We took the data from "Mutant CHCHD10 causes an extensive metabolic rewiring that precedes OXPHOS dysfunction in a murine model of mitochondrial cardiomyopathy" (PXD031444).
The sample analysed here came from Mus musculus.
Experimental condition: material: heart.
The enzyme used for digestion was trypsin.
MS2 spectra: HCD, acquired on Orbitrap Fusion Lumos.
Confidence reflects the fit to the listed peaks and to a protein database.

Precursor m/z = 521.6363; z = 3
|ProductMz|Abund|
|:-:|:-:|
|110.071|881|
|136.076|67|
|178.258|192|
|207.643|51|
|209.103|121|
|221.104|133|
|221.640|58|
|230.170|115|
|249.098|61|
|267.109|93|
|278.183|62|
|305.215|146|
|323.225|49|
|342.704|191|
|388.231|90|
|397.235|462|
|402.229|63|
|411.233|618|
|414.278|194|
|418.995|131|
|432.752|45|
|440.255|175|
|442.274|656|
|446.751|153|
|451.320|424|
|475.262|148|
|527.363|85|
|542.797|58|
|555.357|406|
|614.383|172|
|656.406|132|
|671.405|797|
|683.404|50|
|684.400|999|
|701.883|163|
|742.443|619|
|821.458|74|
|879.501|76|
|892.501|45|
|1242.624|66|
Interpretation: [TMTpro]-HLEHAGYK[TMTpro] (99%)
Theoretical neutral mass: 1561.8862 Da | Explained intensity: 82% | Cleavages seen: 7 of 7 | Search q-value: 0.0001 | Source protein: Phosphomannomutase 2 (Pmm2, Q9Z2M7) | Taxon: Mus musculus | Observed mass: 1561.887 Da
Marked peaks: 451.320 y1, 614.383 y2, 671.405 y3, 742.443 y4, 879.501 y5, 440.255 y5^2+, 442.274 b1, 221.640 b1^2+, 555.357 b2, 278.183 b2^2+, 684.400 b3, 342.704 b3^2+, 821.458 b4, 411.233 b4^2+, 892.501 b5, 446.751 b5^2+, 475.262 b6^2+, 402.229 b4-H2O^2+, 414.278 a1, 527.363 a2, 656.406 a3, 209.103 int(HA), 249.098 int(EH-H2O), 267.109 int(EH), 110.071 immonium H, 136.076 immonium Y, 305.215 tag ion